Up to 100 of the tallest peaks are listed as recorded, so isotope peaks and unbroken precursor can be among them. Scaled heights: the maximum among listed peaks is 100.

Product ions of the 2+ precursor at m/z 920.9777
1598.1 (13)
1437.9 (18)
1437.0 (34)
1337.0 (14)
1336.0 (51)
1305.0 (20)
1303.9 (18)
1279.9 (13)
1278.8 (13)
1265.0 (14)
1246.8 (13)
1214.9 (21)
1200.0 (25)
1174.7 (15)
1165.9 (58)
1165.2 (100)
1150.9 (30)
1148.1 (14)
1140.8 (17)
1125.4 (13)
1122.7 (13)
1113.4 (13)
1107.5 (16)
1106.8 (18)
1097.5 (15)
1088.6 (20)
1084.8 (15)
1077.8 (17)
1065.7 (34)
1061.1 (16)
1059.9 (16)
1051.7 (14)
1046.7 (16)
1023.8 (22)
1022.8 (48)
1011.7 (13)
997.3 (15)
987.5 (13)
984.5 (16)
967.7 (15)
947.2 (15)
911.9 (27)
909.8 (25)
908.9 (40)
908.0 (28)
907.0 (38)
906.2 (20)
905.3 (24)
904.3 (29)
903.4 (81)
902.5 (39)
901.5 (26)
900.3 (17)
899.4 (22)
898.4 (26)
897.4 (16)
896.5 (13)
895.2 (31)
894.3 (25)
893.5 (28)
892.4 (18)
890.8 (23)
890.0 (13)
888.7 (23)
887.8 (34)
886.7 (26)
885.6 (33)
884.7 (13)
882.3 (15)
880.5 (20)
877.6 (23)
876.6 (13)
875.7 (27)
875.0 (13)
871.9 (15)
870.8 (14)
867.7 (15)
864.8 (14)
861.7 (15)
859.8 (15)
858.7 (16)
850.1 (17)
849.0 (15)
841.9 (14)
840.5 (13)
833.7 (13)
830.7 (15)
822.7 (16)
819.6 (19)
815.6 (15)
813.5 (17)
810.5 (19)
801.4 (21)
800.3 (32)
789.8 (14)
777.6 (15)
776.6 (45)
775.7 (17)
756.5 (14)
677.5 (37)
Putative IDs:
* SGFITGQQFVVDGGTTVK | 99%
PTMs: none
Molecular formula: C82H129N21O27
Theoretical neutral mass: 1839.9367 Da
Precursor mass error: +2.3 ppm
Explained intensity: 19%
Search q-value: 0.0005
Fragment assignments: y7 at 677.5; y8 at 776.6; y8 isotope at 777.6; b8 at 819.6; y9 at 875.7; y9 isotope at 876.6; y10 at 1022.8; y10 isotope at 1023.8; b10 at 1065.7; y11 at 1150.9; y12 at 1278.8; b12 at 1279.9; y13 at 1336.0; y14 at 1437.0; y14 isotope at 1437.9

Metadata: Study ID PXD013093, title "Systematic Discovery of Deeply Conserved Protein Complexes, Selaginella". Sample origin: Selaginella moellendorffii. Proteolysis was carried out with trypsin. Instrument of acquisition: Orbitrap Fusion Lumos. Expect fragment mass errors of up to 0.5 m/z.